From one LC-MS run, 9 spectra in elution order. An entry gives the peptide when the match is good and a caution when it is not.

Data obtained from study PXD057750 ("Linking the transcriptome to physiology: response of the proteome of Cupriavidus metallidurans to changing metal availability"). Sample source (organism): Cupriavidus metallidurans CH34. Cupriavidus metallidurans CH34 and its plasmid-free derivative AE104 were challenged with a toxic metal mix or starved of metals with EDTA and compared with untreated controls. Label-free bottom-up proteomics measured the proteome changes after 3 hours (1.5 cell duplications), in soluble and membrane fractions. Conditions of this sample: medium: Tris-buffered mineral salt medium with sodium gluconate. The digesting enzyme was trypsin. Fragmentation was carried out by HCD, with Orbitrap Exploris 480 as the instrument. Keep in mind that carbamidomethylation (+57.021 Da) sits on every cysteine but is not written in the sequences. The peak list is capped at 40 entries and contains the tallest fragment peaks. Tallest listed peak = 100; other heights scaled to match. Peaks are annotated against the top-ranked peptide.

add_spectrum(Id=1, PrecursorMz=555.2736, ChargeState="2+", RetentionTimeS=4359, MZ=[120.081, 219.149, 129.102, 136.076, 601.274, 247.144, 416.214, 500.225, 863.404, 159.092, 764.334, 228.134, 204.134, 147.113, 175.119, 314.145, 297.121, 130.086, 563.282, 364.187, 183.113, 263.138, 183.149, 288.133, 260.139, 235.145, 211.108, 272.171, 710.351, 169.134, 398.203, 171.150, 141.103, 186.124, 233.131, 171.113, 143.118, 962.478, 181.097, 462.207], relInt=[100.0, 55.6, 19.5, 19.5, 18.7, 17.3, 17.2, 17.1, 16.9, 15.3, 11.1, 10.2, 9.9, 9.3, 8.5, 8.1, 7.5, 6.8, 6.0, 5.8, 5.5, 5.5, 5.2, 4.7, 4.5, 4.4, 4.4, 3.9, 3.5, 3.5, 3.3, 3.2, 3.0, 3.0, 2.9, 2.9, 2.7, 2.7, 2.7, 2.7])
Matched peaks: -
Likeliest peptide: not identified

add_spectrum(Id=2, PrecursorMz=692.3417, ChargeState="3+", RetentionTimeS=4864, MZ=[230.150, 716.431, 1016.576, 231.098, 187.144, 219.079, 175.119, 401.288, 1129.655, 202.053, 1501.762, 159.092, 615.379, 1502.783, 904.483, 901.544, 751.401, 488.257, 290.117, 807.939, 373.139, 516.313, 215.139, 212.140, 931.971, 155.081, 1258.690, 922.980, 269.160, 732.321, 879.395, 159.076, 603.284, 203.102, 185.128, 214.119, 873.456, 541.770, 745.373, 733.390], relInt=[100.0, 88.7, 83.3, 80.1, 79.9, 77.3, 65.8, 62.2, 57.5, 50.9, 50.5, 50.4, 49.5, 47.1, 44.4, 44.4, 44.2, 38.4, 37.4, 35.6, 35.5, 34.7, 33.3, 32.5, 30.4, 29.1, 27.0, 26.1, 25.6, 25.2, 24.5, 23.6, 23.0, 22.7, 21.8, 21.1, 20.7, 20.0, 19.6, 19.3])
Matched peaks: 904.483 is y7; 219.079 is b2; 290.117 is b3; 155.081 is b2-CH4SO; 159.092 is imm. W
Likeliest peptide: AM(ox)AAAADDPNKVWTLDEIK
Estimated probability: 60%

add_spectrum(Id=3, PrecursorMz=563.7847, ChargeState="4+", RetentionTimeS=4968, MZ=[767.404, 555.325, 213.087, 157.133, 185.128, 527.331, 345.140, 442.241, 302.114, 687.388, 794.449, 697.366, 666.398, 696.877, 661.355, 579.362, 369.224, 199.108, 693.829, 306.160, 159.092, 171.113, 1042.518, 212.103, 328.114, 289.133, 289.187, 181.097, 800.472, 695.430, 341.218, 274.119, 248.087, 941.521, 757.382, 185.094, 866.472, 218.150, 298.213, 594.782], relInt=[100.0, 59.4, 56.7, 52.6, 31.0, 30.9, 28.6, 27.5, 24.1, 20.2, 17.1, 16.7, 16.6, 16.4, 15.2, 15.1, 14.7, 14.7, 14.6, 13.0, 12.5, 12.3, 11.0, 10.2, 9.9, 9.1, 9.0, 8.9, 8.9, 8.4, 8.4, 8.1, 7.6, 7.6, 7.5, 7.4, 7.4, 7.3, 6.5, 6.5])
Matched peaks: -
Likeliest peptide: unassigned

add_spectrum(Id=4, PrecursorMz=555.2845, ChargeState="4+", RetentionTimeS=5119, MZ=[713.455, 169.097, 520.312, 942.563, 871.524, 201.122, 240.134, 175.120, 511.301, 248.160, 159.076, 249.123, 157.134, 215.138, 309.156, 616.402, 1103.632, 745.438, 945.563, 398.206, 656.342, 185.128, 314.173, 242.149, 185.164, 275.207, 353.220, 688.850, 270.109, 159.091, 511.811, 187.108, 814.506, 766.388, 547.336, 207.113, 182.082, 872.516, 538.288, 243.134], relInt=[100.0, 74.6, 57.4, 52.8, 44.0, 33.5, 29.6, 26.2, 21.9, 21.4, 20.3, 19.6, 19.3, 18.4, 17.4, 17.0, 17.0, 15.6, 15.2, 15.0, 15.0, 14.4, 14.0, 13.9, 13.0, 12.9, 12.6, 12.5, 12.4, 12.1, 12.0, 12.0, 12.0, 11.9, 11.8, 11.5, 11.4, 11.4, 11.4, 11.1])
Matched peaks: -
Likeliest peptide: no peptide assigned

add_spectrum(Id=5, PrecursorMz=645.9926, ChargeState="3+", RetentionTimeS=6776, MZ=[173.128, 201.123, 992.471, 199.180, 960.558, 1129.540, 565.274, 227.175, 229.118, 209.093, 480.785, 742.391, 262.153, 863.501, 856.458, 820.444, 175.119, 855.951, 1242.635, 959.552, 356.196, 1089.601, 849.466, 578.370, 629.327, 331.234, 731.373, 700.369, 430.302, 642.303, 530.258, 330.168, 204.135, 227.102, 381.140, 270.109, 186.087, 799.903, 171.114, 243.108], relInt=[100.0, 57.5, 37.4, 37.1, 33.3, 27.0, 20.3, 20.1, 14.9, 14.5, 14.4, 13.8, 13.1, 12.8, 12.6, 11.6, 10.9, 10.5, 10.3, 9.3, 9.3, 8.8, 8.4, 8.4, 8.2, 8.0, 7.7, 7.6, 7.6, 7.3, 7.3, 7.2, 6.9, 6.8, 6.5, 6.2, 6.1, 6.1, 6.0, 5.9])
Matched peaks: -
Likeliest peptide: unidentified

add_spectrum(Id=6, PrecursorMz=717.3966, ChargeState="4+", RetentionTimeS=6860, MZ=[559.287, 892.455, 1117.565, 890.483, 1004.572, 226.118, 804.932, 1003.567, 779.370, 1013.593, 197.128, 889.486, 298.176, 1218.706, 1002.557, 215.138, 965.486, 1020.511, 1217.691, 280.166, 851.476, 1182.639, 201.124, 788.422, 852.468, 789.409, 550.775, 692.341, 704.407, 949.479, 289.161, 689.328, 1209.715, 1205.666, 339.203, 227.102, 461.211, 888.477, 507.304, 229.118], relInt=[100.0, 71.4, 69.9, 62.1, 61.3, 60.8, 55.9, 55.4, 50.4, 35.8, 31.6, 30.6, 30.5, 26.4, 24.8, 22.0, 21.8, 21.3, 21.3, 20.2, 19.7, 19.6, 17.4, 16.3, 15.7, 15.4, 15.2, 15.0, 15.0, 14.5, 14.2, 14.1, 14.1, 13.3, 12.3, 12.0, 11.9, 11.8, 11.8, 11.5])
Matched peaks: -
Likeliest peptide: no reliable match
A peptide near this m/z would explain some peaks: FGIPQISTGDMLR, 2+, precursor 717.87. Ions: 692.341 is y6; 779.370 is y7; 892.455 is y8; 1020.511 is y9; 1117.565 is y10

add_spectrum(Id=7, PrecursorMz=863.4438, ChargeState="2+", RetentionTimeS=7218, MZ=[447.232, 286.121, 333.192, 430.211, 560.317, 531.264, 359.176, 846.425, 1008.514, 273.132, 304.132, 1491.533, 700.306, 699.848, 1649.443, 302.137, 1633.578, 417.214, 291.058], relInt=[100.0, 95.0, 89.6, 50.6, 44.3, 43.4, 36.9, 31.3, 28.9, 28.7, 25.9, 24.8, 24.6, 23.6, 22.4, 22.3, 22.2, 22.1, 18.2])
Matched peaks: -
Likeliest peptide: unidentified

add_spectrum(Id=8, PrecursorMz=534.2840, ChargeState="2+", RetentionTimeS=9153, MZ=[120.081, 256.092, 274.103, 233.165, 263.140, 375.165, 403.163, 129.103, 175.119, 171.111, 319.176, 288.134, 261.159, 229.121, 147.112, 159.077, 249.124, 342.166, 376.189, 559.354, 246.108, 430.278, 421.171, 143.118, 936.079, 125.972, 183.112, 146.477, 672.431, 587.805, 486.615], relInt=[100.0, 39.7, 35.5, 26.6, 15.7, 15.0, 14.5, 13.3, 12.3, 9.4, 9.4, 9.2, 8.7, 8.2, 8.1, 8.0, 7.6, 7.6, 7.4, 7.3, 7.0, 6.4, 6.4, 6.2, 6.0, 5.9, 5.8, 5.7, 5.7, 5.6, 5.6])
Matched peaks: -
Likeliest peptide: not identified

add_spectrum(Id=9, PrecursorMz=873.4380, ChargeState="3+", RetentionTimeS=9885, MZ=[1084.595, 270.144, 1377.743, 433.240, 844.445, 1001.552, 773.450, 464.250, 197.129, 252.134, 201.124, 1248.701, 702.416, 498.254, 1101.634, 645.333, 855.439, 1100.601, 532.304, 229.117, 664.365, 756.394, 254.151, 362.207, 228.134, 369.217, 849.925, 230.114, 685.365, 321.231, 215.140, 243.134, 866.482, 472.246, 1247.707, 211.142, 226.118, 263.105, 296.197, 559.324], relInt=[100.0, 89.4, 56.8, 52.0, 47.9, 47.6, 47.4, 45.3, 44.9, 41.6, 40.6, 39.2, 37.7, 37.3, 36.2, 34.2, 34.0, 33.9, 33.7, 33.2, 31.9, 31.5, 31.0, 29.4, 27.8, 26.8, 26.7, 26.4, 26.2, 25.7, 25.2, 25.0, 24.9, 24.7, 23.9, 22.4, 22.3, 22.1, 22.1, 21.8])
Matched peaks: -
Likeliest peptide: not identified